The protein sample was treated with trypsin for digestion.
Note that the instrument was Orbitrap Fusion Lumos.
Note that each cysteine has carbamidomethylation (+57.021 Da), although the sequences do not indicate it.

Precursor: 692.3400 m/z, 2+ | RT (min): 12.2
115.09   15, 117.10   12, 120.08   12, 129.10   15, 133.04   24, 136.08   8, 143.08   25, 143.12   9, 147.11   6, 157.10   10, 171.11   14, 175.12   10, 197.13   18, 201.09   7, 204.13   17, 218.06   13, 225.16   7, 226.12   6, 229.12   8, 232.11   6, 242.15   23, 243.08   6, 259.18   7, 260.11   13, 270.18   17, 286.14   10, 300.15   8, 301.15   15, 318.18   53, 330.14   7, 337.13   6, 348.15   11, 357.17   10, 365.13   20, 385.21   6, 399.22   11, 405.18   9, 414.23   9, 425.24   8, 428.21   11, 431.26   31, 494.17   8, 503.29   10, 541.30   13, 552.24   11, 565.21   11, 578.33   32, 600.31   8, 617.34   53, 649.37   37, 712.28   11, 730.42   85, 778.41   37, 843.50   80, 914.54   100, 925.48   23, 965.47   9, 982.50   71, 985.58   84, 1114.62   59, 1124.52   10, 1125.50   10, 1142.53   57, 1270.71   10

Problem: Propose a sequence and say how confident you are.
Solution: AAVCGFEAFINGK (confidence 99%)

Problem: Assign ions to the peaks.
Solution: 147.11 [y1], 204.13 [y2], 318.18 [y3], 431.26 [y4], 578.33 [y5], 649.37 [y6], 778.41 [y7], 925.48 [y8], 982.50 [y9], 1142.53 [y10], 143.08 [b2], 242.15 [b3], 129.10 [y1-H2O], 301.15 [y3-NH3], 414.23 [y4-NH3], 965.47 [y9-NH3], 1124.52 [y10-H2O], 1125.50 [y10-NH3], 115.09 [a2], 348.15 [internal FEA], 365.13 [internal CGF], 405.18 [internal GFEA], 494.17 [internal CGFE], 120.08 [F immonium], 133.04 [C(cam) immonium]

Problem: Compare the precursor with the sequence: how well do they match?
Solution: Calculated m/z: 692.3399; error: +0.1 ppm.

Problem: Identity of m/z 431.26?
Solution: Ion: y4. m/z: 431.26. Corresponds to the last 4 residues (INGK), charge 1+.

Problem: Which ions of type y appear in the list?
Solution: y1, y2, y3, y4, y5, y6, y7, y8, y9 and y10.